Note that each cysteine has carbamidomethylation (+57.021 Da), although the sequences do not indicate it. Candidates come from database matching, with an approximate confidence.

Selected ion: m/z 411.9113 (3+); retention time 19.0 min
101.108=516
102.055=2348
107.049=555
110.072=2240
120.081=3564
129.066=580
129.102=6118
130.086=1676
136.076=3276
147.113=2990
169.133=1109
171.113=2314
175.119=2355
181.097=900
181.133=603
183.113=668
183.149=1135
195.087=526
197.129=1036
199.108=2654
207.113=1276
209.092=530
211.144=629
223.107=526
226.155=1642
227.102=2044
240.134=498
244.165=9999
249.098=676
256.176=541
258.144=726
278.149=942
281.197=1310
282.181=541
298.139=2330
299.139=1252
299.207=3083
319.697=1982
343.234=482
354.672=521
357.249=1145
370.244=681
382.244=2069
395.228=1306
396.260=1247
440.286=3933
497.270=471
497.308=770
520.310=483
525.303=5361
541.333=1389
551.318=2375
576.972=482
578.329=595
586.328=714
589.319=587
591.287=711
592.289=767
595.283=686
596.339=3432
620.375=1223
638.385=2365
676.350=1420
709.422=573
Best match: KAVPEAPTPVPK (secure)
Mods: none; Molecular formula: C57H96N14O16; Calculated monoisotopic mass: 1232.7129 Da; Bonds covered: 9 of 11; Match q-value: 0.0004; Precursor neutral mass: 1232.712 Da; Order taken from the database: K1-V3
Interpreted peaks: [(147.11, "y1+ +K"), (244.17, "y2+ +P"), (343.23, "y3+ +V"), (440.29, "y4+ +P"), (541.33, "y5+ +T"), (638.39, "y6+ +P"), (319.70, "y6++"), (709.42, "y7+ +A"), (299.21, "b3+ +KAV"), (396.26, "b4+ +P"), (525.30, "b5+ +E"), (596.34, "b6+ +A"), (129.10, "y1-H2O+"), (130.09, "y1-NH3+"), (226.16, "y2-H2O+"), (620.38, "y6-H2O+"), (183.11, "b2-NH3+"), (281.20, "b3-H2O+"), (282.18, "b3-NH3+"), (578.33, "b6-H2O+"), (101.11, "a1+"), (497.31, "a5+"), (169.13, "VP-CO internal"), (171.11, "AV internal"), (181.10, "PT-H2O internal"), (197.13, "VP internal"), (199.11, "PT internal"), (209.09, "PE-H2O internal"), (227.10, "PE internal"), (298.14, "PEA internal"), (395.23, "PTPV internal"), (102.06, "immonium E")]

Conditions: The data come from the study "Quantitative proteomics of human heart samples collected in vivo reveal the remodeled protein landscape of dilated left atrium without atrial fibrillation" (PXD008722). The biological material was derived from Homo sapiens. Sample details: material: right atrium biopsy; clinical group: mitral valve regurgitation; fraction: 2. The protein sample was treated with trypsin for digestion. Spectra were acquired by HCD fragmentation; the instrument was Q Exactive.